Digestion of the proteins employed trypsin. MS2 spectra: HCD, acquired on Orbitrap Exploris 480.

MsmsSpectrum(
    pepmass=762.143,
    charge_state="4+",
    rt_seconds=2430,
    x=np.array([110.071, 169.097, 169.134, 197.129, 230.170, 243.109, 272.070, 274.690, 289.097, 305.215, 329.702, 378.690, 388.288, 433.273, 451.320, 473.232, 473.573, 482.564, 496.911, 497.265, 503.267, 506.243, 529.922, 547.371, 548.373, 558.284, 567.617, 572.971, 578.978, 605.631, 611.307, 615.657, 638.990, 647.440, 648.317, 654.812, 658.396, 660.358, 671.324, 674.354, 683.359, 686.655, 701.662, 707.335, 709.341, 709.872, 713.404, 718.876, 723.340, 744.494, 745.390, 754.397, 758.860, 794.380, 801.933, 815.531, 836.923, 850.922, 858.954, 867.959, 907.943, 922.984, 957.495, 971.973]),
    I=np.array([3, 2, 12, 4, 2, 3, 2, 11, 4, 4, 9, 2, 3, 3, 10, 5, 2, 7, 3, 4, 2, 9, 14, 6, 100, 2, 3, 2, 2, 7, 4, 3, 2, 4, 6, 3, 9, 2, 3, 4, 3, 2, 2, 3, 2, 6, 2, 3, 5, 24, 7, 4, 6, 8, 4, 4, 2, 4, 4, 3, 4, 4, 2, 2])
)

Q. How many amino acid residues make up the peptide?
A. Residues: 21.

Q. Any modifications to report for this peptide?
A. Yes. To report: a TMTpro tag on the N-terminus, phosphorylation on S3, carbamidomethylation on C15 and a TMTpro tag on K21.

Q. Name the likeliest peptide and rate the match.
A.
- [+304.2071]-RQS[+79.9663]PFHGNHAAINQC[+57.0215]QAPVPK[+304.2071] - 0.99

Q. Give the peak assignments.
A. 451.320 [y1]; 548.373 [y2]; 274.690 [y2++]; 647.440 [y3]; 744.494 [y4]; 815.531 [y5]; 378.690 [b3++]; 654.812 [b8++]; 723.340 [b9++]; 482.564 [b9+++]; 758.860 [b10++]; 506.243 [b10+++]; 794.380 [b11++]; 529.922 [b11+++]; 850.922 [b12++]; 567.617 [b12+++]; 907.943 [b13++]; 605.631 [b13+++]; 971.973 [b14++]; 648.317 [b14+++]; 701.662 [b15+++]; 658.396 [b3-H3PO4]; 329.702 [b3-H3PO4++]; 674.354 [b9-H3PO4++]; 709.872 [b10-H3PO4++]; 745.390 [b11-H3PO4++]; 801.933 [b12-H3PO4++]; 858.954 [b13-H3PO4++]; 922.984 [b14-H3PO4++]; 169.097 [int(AP)]; 169.134 [int(PV-CO)]; 197.129 [int(PV)]; 243.109 [int(NQ)]; 289.097 [int(QC[+57.0215])]; 110.071 [immonium H]; 305.215 [tag ion]

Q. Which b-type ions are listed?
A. b3, b8, b9, b10, b11, b12, b13, b14 and b15.

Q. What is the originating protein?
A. Protein FAM117B (FAM117B, Q6P1L5), residues 305 to 325.